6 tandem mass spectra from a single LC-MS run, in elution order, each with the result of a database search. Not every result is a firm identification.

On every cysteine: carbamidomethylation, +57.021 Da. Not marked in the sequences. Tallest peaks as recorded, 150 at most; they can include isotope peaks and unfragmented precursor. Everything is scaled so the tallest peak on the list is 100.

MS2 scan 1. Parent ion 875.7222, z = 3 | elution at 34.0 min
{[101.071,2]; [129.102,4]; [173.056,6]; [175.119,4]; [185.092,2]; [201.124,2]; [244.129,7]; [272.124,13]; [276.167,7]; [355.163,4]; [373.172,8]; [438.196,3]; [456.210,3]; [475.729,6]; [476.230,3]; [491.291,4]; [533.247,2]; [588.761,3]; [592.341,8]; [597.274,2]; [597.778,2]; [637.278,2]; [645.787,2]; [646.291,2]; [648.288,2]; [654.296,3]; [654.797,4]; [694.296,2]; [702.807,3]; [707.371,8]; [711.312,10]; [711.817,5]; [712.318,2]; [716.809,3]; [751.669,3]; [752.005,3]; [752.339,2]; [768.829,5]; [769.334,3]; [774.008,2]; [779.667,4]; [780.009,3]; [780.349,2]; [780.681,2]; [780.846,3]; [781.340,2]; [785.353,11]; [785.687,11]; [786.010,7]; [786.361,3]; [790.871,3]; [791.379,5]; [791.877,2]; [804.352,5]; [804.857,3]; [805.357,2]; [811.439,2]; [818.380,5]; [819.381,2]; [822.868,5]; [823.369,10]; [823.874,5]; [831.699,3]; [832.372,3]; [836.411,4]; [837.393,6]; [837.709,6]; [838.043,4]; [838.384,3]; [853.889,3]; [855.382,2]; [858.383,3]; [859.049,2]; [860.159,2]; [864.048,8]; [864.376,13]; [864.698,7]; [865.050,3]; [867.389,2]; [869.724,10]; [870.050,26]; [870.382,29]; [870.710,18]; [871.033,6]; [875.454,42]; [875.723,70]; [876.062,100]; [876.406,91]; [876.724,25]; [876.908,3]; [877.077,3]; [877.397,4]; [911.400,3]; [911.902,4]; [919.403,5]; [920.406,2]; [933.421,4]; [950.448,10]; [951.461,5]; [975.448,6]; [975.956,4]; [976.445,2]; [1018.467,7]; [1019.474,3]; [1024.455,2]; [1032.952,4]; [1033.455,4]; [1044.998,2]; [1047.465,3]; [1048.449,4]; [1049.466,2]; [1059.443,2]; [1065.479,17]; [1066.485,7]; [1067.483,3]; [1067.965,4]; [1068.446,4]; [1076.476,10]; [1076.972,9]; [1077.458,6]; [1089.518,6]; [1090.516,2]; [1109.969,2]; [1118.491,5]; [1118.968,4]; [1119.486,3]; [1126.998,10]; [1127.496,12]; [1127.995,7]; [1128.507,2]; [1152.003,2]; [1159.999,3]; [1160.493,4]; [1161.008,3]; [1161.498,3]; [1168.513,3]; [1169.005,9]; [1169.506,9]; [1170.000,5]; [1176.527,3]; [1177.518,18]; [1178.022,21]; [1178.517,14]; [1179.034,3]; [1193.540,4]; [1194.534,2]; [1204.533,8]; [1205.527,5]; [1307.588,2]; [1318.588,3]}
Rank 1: NGVTTSDKDVADNNQDNEDTSKTR isolated at M+1 (high)
Chemical formula: C101H166N34O48
Interpreted peaks: imm(Q) (101.071), y1 (175.119), internal VT (201.124), internal DK (244.129), y2 (276.167), b4-NH3 (355.163), b5-NH3 (456.210), y8++ (475.729), y8++ 13C (476.230), y4 (491.291), y9++ (533.247), y10-NH3++ (588.761), y5 (592.341), y10++ (597.274), y10++ 13C (597.778), y11-NH3++ (645.787), y11-NH3++ 13C (646.291), y11++ (654.296), y11++ 13C (654.797), y12-NH3++ (702.807), y6 (707.371), y12++ (711.312), y12++ 13C (711.817), y12++ 13C2 (712.318), y13++ (768.829), y13++ 13C (769.334), y21+++ (785.353), y21+++ 13C (785.687), y14++ (804.352), y14++ 13C (804.857), y14++ 13C2 (805.357), y7 (836.411), y15++ (853.889), parent-NH3+++ (869.724), y16++ (911.400), y16++ 13C (911.902), y8-NH3 (933.421), y8 (950.448), y17++ (975.448), y17++ 13C (975.956), y18-NH3++ (1024.455), y18++ (1032.952), y18++ 13C (1033.455), y9-H2O (1047.465), y9-NH3 (1048.449), y9 (1065.479), y9 13C (1066.485), y9 13C2 (1067.483), y19-NH3++ (1067.965), y19++ (1076.476), y19++ 13C (1076.972), y20-NH3++ (1118.491), y20++ (1126.998), y20++ 13C (1127.496), y20++ 13C2 (1127.995), y20++ 13C3 (1128.507), y21-H2O++ (1168.513), y21-NH3++ (1169.005), y21-NH3++ 13C (1169.506), y21-NH3++ 13C2 (1170.000), y10-NH3 (1176.527), y21++ (1177.518), y21++ 13C (1178.022), y21++ 13C2 (1178.517), y10 (1193.540), y10 13C (1194.534), y11 (1307.588)

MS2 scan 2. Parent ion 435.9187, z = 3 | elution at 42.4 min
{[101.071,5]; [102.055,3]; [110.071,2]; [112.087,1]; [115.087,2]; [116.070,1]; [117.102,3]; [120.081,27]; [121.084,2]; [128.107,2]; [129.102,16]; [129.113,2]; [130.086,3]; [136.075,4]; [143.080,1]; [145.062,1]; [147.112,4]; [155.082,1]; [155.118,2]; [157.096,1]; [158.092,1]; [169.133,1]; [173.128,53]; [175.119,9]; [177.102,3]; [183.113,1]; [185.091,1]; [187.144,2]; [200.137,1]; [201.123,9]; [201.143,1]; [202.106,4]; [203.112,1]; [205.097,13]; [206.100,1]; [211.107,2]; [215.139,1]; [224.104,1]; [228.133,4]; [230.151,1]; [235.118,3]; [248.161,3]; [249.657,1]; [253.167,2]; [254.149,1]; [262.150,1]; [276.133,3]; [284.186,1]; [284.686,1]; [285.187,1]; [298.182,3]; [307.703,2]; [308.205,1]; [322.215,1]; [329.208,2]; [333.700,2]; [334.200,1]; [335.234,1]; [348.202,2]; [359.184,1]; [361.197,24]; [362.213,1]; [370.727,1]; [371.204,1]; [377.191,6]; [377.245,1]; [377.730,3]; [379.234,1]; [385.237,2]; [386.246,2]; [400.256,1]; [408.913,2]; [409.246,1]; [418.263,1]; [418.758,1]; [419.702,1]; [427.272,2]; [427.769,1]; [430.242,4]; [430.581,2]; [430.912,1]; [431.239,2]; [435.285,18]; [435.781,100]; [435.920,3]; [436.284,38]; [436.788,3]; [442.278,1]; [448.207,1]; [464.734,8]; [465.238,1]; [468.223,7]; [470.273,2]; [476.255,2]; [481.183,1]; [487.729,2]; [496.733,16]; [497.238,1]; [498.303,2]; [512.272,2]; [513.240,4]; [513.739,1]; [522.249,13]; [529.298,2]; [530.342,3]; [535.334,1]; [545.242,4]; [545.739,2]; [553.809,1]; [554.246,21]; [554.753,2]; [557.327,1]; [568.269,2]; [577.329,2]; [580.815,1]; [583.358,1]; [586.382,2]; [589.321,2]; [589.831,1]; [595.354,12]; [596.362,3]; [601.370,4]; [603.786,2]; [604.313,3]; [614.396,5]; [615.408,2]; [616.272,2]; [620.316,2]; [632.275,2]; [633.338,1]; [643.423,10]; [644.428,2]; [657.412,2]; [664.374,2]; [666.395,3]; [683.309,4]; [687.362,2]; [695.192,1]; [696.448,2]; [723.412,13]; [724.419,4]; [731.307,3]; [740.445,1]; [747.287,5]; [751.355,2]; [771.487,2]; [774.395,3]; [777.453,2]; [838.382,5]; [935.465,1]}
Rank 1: KASLEIEKLM(ox)K (moderate) / KASLELEKLM(ox)K (very low)
The sequence fits with Ile and with Leu.
Interpreted peaks, taking the likeliest candidate: imm(E) (102.055), y1-H2O (129.102), y1-NH3 (130.086), y1 (147.112), b2-NH3 (183.113), b2 (200.137), y2-CH4SO (230.151), b4 (400.256), parent-NH3+++ (430.242), parent-NH3+++ 13C (430.581), parent-NH3+++ 13C2 (430.912), parent+++ (435.920), b5-NH3 (512.272), b5 (529.298), y9++ (553.809), y10-CH4SO++ (557.327), y10-NH3++ (580.815), y10++ (589.321), y5 (664.374), y6 (777.453)
Probable co-eluting peptide: FGAPHITK [z=2] - b2 (205.097), y2 (248.161), b3 (276.133), y4 (498.303), y5 (595.354), y6 (666.395), y7 (723.412)

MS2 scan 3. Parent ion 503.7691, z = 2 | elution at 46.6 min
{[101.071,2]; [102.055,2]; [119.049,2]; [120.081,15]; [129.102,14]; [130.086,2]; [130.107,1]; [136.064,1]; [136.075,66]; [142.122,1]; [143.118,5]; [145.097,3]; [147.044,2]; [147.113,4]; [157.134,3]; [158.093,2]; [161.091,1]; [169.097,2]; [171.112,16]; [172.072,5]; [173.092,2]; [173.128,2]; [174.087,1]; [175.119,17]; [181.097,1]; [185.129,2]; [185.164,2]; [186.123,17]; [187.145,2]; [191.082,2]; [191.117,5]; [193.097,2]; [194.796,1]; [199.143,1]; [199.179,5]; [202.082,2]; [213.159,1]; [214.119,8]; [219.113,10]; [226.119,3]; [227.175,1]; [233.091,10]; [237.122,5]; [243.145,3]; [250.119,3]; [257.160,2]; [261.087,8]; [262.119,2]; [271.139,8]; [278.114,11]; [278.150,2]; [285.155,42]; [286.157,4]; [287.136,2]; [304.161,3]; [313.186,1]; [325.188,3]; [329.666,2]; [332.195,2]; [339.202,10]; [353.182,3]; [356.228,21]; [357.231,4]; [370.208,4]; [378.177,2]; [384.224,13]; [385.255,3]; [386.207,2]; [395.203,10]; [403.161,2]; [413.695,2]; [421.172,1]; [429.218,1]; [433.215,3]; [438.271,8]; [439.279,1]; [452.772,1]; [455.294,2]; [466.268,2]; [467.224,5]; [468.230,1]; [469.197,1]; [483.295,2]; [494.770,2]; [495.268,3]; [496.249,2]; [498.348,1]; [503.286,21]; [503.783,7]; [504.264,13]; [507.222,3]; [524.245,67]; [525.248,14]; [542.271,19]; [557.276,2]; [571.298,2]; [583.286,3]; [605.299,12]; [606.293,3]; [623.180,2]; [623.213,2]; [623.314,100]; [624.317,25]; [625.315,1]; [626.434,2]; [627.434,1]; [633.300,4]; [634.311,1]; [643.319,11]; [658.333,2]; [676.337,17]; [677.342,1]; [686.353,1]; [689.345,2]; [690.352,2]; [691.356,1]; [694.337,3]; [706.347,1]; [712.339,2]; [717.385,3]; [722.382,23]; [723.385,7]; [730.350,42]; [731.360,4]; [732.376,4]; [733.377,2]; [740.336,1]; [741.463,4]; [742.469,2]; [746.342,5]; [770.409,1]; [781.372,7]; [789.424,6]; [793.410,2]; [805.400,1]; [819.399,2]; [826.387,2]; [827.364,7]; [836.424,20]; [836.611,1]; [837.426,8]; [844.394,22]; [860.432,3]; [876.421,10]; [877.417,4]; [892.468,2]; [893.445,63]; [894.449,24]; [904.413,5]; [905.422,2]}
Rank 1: IGNVVGYER (very high)
Chemical formula: C44H71N13O14
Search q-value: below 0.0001
Interpreted peaks: imm(E) (102.055), imm(Y) (136.075), a2 (143.118), y1-NH3 (158.093), b2 (171.112), internal GN (172.072), y1 (175.119), internal NV-CO (186.123), internal VV (199.143), internal NV (214.119), a3 (257.160), internal GNV (271.139), b3 (285.155), b3 13C (286.157), y2-NH3 (287.136), y2 (304.161), internal NVV (313.186), y6-NH3++ (353.182), a4 (356.228), a4 13C (357.231), internal GNVV (370.208), b4 (384.224), a5 (455.294), b5-NH3 (466.268), y3 (467.224), y3 13C (468.230), b5 (483.295), y4-NH3 (507.222), y4 (524.245), y4 13C (525.248), y5-H2O (605.299), y5-NH3 (606.293), y5 (623.314), y5 13C (624.317), y5 13C2 (625.315), b7-NH3 (686.353), y6 (722.382), y6 13C (723.385), y7-NH3 (819.399), y7 (836.424), y7 13C (837.426), y8-NH3 (876.421), y8-NH3 13C (877.417), y8 (893.445), y8 13C (894.449)
Probable co-eluting peptide: YNSTFGYR [z=2] - b2 (278.114), y3 (395.203), y4 (542.271), y5 (643.319), y6 (730.350), y7 (844.394)

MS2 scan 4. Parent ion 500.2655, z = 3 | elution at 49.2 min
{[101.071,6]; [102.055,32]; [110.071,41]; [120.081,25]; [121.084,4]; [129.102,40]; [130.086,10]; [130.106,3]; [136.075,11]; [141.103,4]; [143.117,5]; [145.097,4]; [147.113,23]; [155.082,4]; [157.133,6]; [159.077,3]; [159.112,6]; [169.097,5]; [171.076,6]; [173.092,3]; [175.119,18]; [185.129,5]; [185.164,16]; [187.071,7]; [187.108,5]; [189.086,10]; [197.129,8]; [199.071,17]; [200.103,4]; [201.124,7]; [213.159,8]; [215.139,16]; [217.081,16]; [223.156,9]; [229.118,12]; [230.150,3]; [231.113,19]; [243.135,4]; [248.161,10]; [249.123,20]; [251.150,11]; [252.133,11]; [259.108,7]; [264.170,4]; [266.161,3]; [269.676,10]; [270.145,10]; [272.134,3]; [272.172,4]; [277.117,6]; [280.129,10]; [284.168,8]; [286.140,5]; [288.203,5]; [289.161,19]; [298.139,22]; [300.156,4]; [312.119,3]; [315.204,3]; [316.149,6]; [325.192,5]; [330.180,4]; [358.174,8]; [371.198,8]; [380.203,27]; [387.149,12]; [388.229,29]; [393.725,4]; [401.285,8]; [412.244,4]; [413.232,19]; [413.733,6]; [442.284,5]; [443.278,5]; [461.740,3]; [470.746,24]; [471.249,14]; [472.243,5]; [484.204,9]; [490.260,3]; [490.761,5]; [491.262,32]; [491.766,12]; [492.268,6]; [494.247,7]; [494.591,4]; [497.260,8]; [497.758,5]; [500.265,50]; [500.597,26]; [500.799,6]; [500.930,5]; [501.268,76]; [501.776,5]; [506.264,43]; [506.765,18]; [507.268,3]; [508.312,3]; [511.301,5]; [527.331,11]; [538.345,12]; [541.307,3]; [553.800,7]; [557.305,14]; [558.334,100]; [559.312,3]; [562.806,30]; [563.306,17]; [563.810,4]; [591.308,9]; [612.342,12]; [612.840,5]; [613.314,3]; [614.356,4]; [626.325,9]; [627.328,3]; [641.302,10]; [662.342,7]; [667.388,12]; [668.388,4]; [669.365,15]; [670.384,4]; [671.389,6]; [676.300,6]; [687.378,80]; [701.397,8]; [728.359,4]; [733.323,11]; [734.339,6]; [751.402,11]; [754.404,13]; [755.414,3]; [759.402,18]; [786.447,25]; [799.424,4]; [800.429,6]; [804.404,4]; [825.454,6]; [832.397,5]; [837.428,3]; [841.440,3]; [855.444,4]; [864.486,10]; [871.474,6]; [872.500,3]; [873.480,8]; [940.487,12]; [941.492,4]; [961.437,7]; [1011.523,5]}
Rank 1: FREQDGVEHILR (high)
Chemical formula: C65H103N21O20
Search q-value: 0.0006
Protein match: FecR family protein (DWX27_17855, A0A412P557)
Interpreted peaks: imm(Q) (101.071), imm(E) (102.055), imm(H) (110.071), imm(F) (120.081), imm(F) 13C (121.084), y1 (175.119), y4++ (269.676), b4-H2O++ (272.134), y2 (288.203), y5-H2O++ (325.192), y3 (401.285), y7++ (412.244), parent-NH3+++ (494.591), parent+++ (500.265), parent+++ 13C (500.597), parent+++ 13C2 (500.930), y4 (538.345), y5 (667.388), y5 13C (668.388), b5 (676.300), b6 (733.323), a7 (804.404), b7 (832.397), b8 (961.437)

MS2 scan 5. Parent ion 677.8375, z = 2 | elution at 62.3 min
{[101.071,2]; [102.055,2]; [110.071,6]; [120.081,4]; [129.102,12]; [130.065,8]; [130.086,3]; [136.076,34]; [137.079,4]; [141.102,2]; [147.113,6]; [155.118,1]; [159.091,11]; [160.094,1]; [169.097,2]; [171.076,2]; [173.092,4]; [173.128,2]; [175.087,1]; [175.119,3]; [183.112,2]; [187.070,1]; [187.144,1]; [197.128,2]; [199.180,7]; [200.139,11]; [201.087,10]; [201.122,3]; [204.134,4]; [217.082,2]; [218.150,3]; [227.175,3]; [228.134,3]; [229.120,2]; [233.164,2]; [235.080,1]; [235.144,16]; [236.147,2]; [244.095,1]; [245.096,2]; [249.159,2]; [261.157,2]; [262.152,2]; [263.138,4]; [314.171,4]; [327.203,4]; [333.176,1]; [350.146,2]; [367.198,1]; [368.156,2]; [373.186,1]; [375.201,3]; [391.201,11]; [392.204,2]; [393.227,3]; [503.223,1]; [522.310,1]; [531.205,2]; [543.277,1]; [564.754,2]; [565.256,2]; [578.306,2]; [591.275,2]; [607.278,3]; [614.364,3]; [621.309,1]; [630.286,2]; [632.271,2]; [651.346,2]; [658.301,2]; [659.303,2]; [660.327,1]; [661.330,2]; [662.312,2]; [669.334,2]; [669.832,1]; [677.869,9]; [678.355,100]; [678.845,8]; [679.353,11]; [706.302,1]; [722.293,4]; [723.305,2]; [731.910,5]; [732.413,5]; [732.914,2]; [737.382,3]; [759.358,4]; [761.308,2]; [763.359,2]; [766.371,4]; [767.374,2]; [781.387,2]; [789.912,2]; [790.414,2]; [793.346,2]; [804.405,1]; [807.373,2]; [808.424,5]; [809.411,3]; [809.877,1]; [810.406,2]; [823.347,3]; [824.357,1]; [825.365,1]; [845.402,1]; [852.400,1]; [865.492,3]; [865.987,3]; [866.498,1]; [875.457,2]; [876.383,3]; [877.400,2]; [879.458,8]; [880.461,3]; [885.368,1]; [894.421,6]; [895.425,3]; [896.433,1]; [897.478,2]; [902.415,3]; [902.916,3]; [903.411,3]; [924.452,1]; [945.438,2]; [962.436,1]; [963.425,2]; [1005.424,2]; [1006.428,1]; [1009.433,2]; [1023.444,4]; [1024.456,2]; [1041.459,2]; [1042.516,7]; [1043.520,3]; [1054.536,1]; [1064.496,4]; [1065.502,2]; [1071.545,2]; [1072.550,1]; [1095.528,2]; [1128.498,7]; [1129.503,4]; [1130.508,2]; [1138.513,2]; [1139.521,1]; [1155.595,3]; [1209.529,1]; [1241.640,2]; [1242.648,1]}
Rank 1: ILSM(ox)QDEFISR (high)
Chemical formula: C58H95N15O20S
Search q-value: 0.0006
Protein match: Uncharacterized protein (DW712_01725, A0A3E4KU06)
Interpreted peaks: imm(Q) (101.071), imm(E) (102.055), imm(F) (120.081), y1 (175.119), a2 (199.180), b2 (227.175), y2 (262.152), y9++ (564.754), y9++ 13C (565.256), y5 (651.346), y6 (766.371), y6 13C (767.374), y7-NH3 (877.400), b8-H2O (962.436), y8 (1041.459), y9-CH4SO (1064.496), y9-CH4SO 13C (1065.502), y9 (1128.498), y9 13C (1129.503)
Probable co-eluting peptide: NIDASCEGLGLNKYYEGK [z=3] - y1 (147.113), y2 (204.134), b2 (228.134), y3 (333.176), y5 (659.303), y9 (1071.545), b11 (1130.508)

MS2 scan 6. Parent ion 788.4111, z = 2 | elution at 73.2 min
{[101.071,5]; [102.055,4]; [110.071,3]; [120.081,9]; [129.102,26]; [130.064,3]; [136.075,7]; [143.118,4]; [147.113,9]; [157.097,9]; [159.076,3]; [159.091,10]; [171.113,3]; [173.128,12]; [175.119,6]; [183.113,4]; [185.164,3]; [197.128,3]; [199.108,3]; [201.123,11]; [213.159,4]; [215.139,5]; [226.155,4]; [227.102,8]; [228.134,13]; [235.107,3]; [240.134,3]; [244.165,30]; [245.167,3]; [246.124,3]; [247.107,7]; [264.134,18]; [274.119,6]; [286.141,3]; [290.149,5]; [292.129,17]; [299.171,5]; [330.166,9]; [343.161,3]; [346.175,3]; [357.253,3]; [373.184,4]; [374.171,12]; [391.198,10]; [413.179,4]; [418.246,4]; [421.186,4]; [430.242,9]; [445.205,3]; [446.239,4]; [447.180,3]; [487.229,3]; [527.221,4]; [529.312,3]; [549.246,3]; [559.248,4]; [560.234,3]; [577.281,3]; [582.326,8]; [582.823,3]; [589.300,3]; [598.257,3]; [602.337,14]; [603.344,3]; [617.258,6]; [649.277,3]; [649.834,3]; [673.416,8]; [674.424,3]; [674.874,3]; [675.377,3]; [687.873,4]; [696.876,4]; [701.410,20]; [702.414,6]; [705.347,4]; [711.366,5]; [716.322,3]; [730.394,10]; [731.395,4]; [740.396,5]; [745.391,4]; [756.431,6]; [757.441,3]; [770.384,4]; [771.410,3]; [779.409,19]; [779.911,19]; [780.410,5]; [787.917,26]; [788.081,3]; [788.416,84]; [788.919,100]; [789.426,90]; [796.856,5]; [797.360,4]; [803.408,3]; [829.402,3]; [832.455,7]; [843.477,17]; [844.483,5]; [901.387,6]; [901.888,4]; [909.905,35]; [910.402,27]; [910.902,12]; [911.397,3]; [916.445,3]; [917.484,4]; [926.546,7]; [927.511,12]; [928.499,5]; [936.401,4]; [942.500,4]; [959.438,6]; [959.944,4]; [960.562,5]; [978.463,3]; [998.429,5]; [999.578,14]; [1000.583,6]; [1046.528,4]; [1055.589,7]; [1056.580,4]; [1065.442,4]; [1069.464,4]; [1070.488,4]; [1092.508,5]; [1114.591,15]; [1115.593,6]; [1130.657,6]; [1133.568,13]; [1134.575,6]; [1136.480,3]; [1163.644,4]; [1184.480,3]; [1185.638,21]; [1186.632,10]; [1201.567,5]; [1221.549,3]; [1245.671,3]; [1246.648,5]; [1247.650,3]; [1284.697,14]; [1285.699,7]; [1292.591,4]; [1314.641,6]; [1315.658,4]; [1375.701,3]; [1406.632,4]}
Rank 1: QYVADGVIQGGMIPK (very high)
Chemical formula: C70H114N18O21S
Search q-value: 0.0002
Interpreted peaks: a1 (101.071), y1-H2O (129.102), imm(Y) (136.075), y1 (147.113), y2-H2O (226.155), y2 (244.165), y2 13C (245.167), a2 (264.134), b2-H2O (274.119), internal VAD (286.141), b2 (292.129), internal IQG (299.171), internal VADG (343.161), y3 (357.253), b3-H2O (373.184), b3-NH3 (374.171), b3 (391.198), b4-NH3 (445.205), b5-H2O (559.248), b5-NH3 (560.234), y6 (602.337), y6 13C (603.344), b6-NH3 (617.258), b7-NH3 (716.322), y7 (730.394), y7 13C (731.395), parent-H2O++ (779.409), parent-H2O++ 13C (779.911), parent-H2O++ 13C2 (780.410), parent++ (788.416), parent++ 13C (788.919), parent++ 13C2 (789.426), b8-NH3 (829.402), y8 (843.477), y8 13C (844.483), y10 (999.578), y10 13C (1000.583), y11 (1114.591), y11 13C (1115.593), y12 (1185.638), y12 13C (1186.632), b12-H2O (1201.567), y13 (1284.697), y13 13C (1285.699), b13-H2O (1314.641)
Probable co-eluting peptide: RGVAAFVPEWNAENCIQCNK [z=3] - y3 (421.186), y4 (549.246), b7 (701.410), b9 (927.511), y7 (936.401), y8 (1065.442), y9 (1136.480)

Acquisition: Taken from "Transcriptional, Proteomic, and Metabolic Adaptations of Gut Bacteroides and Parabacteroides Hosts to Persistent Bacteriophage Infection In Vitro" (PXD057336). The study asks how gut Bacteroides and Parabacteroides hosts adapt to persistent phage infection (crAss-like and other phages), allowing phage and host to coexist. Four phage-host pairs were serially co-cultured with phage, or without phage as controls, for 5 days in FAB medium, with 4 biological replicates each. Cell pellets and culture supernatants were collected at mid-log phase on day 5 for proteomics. For digestion, trypsin was used. MS2 spectra: HCD, acquired on Orbitrap Exploris 480.